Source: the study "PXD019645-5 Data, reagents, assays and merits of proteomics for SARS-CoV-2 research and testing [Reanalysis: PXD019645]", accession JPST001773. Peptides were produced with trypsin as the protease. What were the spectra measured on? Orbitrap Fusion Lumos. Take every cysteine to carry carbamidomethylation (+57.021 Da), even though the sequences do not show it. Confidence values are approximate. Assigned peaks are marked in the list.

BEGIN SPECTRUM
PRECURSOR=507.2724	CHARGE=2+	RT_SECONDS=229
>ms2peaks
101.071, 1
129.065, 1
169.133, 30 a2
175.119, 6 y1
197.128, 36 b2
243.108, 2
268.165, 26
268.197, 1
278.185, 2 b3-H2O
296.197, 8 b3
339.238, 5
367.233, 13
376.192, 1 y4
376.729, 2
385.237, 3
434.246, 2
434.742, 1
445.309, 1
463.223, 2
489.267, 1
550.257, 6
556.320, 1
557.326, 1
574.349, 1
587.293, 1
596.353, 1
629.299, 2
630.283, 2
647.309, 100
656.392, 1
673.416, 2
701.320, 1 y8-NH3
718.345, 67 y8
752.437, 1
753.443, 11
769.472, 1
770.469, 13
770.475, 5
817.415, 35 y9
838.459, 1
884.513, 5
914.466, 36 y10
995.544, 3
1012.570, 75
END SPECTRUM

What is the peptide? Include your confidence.
VPVPGSTSGGR, 99%

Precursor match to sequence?
The expected m/z is 507.2724, making the error +0.1 ppm.